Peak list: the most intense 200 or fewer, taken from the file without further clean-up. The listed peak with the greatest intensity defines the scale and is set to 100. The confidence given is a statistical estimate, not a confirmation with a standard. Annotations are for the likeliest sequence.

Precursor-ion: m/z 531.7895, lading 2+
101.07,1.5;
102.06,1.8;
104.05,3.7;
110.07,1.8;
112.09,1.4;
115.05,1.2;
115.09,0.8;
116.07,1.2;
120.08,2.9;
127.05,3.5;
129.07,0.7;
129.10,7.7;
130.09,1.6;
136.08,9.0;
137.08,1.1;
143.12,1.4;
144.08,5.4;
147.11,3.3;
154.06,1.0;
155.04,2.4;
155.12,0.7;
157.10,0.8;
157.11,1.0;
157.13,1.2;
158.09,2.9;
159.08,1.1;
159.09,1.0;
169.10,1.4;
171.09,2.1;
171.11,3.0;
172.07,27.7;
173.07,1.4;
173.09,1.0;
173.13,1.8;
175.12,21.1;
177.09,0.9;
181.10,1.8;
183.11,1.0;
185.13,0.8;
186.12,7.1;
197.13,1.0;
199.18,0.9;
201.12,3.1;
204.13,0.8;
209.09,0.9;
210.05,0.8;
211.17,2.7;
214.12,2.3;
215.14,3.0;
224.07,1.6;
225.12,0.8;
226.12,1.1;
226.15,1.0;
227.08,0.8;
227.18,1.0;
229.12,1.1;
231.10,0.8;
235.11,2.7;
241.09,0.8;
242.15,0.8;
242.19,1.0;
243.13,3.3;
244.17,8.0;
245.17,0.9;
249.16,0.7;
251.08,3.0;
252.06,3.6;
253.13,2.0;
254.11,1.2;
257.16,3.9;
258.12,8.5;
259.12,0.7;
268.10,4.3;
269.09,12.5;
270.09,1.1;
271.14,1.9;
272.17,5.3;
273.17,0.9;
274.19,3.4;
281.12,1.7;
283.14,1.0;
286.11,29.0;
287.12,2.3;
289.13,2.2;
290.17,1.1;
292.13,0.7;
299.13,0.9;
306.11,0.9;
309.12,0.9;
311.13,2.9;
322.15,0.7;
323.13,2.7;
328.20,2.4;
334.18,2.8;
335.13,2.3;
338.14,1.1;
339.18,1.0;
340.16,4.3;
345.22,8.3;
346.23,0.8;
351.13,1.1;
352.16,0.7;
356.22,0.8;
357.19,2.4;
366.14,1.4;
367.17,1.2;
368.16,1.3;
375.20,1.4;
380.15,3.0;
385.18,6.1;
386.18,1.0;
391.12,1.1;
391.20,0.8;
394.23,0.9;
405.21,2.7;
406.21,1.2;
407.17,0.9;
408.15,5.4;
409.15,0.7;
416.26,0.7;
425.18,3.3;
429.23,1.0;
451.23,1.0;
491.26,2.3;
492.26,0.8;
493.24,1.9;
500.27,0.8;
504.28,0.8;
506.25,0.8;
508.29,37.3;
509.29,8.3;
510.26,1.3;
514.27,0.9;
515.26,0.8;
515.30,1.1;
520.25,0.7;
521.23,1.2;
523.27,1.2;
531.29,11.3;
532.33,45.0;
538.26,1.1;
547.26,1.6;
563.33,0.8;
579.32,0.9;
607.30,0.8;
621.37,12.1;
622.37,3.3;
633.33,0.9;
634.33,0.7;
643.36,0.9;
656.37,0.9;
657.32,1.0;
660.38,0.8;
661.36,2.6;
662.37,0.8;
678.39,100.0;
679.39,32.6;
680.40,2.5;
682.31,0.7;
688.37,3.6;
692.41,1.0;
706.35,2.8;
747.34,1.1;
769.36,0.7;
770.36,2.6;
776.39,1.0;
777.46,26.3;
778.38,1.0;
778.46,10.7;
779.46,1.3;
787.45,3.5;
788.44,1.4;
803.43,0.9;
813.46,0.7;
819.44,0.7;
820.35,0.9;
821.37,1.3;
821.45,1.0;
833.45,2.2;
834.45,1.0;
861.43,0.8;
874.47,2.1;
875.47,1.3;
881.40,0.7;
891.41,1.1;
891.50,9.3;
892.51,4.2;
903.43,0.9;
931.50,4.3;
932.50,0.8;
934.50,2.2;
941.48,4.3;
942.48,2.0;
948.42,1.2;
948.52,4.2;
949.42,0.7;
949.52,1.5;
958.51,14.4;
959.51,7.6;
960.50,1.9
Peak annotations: 678.39 -> y(6), 508.29 -> y(4), 679.39 -> y(6) M+1, 286.11 -> b(3), 172.07 -> b(2), 777.46 -> y(7), 175.12 -> y(1), 269.09 -> b(3)-NH3, 621.37 -> y(5), 778.46 -> y(7) M+1, 891.50 -> y(8), 136.08 -> immonium Y, 258.12 -> a(3), 345.22 -> y(3), 509.29 -> y(4) M+1, 129.10 -> int VG-CO, 186.12 -> int NV-CO, 385.18 -> b(4), 144.08 -> a(2), 931.50 -> y(9)-NH3, 268.10 -> b(3)-H2O, 948.52 -> y(9), 892.51 -> y(8) M+1, 257.16 -> y(2)-NH3, 274.19 -> y(2), 622.37 -> y(5) M+1, 425.18 -> b(5)-NH3, 171.11 -> int GI, 158.09 -> y(1)-NH3, 334.18 -> int GIY, 405.21 -> int GIYA, 235.11 -> int YA, 661.36 -> y(6)-NH3, 680.40 -> y(6) M+2, 155.04 -> b(2)-NH3, 328.20 -> y(3)-NH3, 357.19 -> a(4), 214.12 -> int NV, 287.12 -> b(3) M+1, 491.26 -> y(4)-NH3, 874.47 -> y(8)-NH3, 271.14 -> int GNV, 949.52 -> y(9) M+1, 173.07 -> b(2) M+1, 143.12 -> int GI-CO, 112.09 -> immonium R-NH3, 368.16 -> b(4)-NH3, 875.47 -> y(8)-NH3 M+1, 779.46 -> y(7) M+2, 367.17 -> b(4)-H2O, 406.21 -> int GIYA M+1, 523.27 -> prec-NH3++, 538.26 -> b(6)-NH3, 270.09 -> b(3)-NH3 M+1, 137.08 -> immonium Y M+1, 154.06 -> b(2)-H2O, 157.11 -> y(1)-H2O, 386.18 -> b(4) M+1, 157.10 -> int VG, 492.26 -> y(4)-NH3 M+1, 662.37 -> y(6)-NH3 M+1, 932.50 -> y(9)-NH3 M+1, 346.23 -> y(3) M+1, 259.12 -> a(3) M+1
What it could be:
1) NGNVGIYAVR [secure, 99%]
Monoisotopic mass: 1061.5618 Da | Error: +2.5 ppm | Explained intensity: 63% | Protein match: Uncharacterized protein LOC116307005 (LOC116307005, A0A6P8J4T9) | Measured neutral mass: 1061.564 Da | Order not shown by the fragments: none

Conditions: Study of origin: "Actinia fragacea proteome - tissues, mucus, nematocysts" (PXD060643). Sampled organism(s): Actinia fragacea. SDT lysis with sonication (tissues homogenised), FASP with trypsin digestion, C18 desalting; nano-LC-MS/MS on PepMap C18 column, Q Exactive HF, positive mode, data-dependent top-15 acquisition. The digestion used trypsin. MS/MS acquired on Q Exactive HF.